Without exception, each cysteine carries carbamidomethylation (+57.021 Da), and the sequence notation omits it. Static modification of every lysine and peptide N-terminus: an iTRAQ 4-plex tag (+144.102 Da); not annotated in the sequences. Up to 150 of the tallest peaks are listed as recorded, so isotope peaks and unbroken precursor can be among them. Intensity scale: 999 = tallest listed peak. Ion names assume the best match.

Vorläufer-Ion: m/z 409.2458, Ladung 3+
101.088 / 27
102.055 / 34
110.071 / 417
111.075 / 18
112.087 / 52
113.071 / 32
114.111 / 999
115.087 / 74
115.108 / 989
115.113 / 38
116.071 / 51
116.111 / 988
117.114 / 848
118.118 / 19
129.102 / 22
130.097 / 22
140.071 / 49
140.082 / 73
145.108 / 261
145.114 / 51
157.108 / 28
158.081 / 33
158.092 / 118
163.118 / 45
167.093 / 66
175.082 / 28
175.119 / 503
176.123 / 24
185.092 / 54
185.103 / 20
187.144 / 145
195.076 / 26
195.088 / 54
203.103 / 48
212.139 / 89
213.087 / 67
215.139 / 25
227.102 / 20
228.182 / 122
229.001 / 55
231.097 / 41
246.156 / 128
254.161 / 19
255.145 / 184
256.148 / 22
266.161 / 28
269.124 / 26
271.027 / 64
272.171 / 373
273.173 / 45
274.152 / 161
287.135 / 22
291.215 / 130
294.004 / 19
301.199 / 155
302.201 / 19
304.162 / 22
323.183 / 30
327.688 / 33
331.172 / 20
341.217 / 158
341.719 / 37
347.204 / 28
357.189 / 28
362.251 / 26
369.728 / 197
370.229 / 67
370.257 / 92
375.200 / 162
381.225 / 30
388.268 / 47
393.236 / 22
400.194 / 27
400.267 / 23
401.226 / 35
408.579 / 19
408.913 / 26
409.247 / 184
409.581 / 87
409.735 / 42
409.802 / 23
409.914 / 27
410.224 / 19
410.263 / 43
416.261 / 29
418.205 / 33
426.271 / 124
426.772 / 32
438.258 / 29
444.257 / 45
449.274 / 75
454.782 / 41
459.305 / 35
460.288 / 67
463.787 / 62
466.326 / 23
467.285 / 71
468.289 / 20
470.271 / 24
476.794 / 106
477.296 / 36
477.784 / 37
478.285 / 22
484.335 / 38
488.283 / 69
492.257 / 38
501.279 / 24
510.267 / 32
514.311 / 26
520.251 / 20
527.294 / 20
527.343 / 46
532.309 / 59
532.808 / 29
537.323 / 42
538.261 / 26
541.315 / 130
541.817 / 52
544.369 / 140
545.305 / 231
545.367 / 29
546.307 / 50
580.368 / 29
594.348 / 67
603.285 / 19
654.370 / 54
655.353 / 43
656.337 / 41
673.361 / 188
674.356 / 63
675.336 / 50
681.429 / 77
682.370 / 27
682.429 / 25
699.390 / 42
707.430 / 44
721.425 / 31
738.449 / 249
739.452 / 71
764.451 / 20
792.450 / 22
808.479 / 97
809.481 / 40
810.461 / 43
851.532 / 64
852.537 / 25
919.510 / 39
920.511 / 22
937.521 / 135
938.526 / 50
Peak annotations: y1 +R at 175.119 | y2 +P at 272.171 | y3 +K at 544.369 | y4 +H at 681.429 | y4 2+ at 341.217 | y5 +G at 738.449 | y5 2+ at 369.728 | y6 +L at 851.532 | y6 2+ at 426.271 | y7 2+ +T at 476.794 | b1 +E at 274.152 | b2 +T at 375.200 | b3 +L at 488.283 | b4 +G at 545.305 | b5 +H at 682.370 | b6 2+ +K at 477.784 | y1-H2O at 157.108 | y1-NH3 at 158.092 | y2-H2O at 254.161 | y2-NH3 at 255.145 | y3-NH3 at 527.343 | y5-NH3 at 721.425 | b2-H2O at 357.189 | b3-H2O at 470.271 | b4-H2O at 527.294 | a1 at 246.156 | a2 at 347.204 | a3 at 460.288 | a5 at 654.370 | parent 3+ at 409.247 | internal GH-CO at 167.093 | internal TL-CO at 187.144 | internal GH at 195.088 | internal TL at 215.139 | internal KP at 370.257 | internal HK at 410.263 | internal GHK at 467.285 | internal LGHK at 580.368 | imm. E at 102.055 | imm. H at 110.071 | imm. R-NH3 at 112.087 | whole tag at 145.108 | tag reporter at 114.111 | tag reporter at 115.108 | tag reporter at 115.113 | tag reporter at 116.111 | tag reporter at 117.114 | imm. H M+1 at 111.075 | tag reporter M+1 at 118.118 | y1 M+1 at 176.123 | y2-NH3 M+1 at 256.148 | y2 M+1 at 273.173 | y4 2+ M+1 at 341.719 | y5 2+ M+1 at 370.229 | parent 3+ M+1 at 409.581 | parent 3+ M+2 at 409.914 | y6 2+ M+1 at 426.772 | internal GHK M+1 at 468.289 | y7 2+ M+1 at 477.296 | b6 2+ M+1 at 478.285 | b4 M+1 at 546.307 | y4 M+1 at 682.429 | y5 M+1 at 739.452 | y6 M+1 at 852.537
Proposed peptides: {"ETLGHKPR": "99%"}
Chemical formula: C48[13C]6H92N16[15N]2O14; Monoisotopic mass: 1224.7182 Da; Mass error: -2.2 ppm; Intensity explained: 71%; Backbone bonds with an ion: 7 of 7; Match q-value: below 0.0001; From protein: Dolichyl-diphosphooligosaccharide--protein glycosyltransferase subunit STT3B (Stt3b, Q3TDQ1); Location: 776-783; Species: Mus musculus; Precursor neutral mass: 1224.716 Da; Order not shown by the fragments: none

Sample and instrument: The sample was obtained from Mus musculus. Sample conditions: material: sperm; itraq mix: Cmtm4 knockout and wild type. Digestion was done with trypsin. Acquisition instrument: Q Exactive.